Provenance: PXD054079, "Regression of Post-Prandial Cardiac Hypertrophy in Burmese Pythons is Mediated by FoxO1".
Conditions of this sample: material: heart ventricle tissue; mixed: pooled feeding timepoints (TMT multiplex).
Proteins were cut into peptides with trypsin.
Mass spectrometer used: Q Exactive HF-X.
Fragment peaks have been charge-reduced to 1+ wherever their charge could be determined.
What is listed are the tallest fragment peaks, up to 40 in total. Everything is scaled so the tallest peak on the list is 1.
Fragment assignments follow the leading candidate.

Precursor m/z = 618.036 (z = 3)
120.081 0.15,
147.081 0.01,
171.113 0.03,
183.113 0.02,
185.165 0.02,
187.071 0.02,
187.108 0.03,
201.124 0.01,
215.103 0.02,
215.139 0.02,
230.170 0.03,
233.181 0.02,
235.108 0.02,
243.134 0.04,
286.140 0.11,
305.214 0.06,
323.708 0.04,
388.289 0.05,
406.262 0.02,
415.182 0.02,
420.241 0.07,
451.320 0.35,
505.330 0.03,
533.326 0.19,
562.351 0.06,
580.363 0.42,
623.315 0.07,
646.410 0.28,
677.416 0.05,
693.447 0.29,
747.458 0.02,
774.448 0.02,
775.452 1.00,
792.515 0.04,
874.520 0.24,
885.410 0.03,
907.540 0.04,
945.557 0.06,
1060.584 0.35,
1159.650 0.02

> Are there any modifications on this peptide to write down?
Yes, a TMTpro tag on the N-terminus and a TMTpro tag on K11.

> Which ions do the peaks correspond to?
451.320 is y1+ +K(tmtpro); 580.363 is y2+ +E; 693.447 is y3+ +L; 792.515 is y4+ +V; 907.540 is y5+ +D; 420.241 is b1+ +(tmtpro)-D; 533.326 is b2+ +L; 646.410 is b3+ +L; 775.452 is b4+ +E; 874.520 is b5+ +V; 945.557 is b6+ +A; 1060.584 is b7+ +D; 1159.650 is b8+ +V; 562.351 is y2-H2O+; 505.330 is a2+; 747.458 is a4+; 171.113 is int VA; 187.071 is int AD; 187.108 is int DV-CO; 215.103 is int DV; 215.139 is int LE-CO; 243.134 is int LE; 286.140 is int VAD; 415.182 is int EVAD; 305.214 is intact tag

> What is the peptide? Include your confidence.
(tmtpro)-DLLEVADVLEK(tmtpro) (99%)

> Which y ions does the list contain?
y1, y2, y3, y4 and y5.